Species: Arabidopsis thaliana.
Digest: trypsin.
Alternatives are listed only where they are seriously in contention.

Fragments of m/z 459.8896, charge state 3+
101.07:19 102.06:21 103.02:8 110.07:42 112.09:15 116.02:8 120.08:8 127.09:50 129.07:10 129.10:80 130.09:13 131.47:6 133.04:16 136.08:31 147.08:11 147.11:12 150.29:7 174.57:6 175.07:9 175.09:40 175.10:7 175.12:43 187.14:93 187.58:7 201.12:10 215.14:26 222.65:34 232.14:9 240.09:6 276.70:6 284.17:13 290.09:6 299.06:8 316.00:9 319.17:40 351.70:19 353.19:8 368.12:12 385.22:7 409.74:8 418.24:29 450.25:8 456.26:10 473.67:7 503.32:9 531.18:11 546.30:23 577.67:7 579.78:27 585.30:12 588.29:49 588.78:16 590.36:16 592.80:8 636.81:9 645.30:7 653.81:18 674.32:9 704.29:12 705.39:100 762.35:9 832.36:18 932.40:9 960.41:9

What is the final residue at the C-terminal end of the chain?
Arginine, i.e. R.

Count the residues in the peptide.
Peptide length = 12 residues.

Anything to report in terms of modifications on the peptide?
Modifications to report: none.

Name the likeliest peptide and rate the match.
AMSREEQQVSGR
Confidence: 99%
Other possibilities: n/a

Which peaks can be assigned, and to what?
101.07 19 Imm-Q
102.06 21 Imm-E
103.02 8 n/a
110.07 42 n/a
112.09 15 Imm-R-NH3
116.02 8 n/a
120.08 8 n/a
127.09 50 n/a
129.07 10 n/a
129.10 80 n/a
130.09 13 n/a
131.47 6 n/a
133.04 16 n/a
136.08 31 n/a
147.08 11 n/a
147.11 12 n/a
150.29 7 n/a
174.57 6 n/a
175.07 9 n/a
175.09 40 a2
175.10 7 n/a
175.12 43 y1
187.14 93 n/a
187.58 7 n/a
201.12 10 n/a
215.14 26 n/a
222.65 34 n/a
232.14 9 y2
240.09 6 n/a
276.70 6 n/a
284.17 13 n/a
290.09 6 n/a
299.06 8 n/a
316.00 9 n/a
319.17 40 y3
351.70 19 n/a
353.19 8 n/a
368.12 12 n/a
385.22 7 n/a
409.74 8 n/a
418.24 29 y4
450.25 8 n/a
456.26 10 n/a
473.67 7 n/a
503.32 9 n/a
531.18 11 n/a
546.30 23 y5
577.67 7 n/a
579.78 27 y10-NH3++
585.30 12 n/a
588.29 49 y10++
588.78 16 n/a
590.36 16 n/a
592.80 8 n/a
636.81 9 n/a
645.30 7 y11-NH3++
653.81 18 y11++
674.32 9 n/a
704.29 12 b6
705.39 100 n/a
762.35 9 n/a
832.36 18 b7
932.40 9 n/a
960.41 9 b8

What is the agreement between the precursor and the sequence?
The calculated value is m/z 459.8895, and the resulting error is +0.2 ppm.

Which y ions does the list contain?
y1, y2, y3, y4, y5, y10 and y11.

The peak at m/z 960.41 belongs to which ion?
The peak at m/z 960.41 is b8: the first 8 residues (AMSREEQQ), charge 1+.

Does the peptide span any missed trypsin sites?
Total missed: 1 (after R4).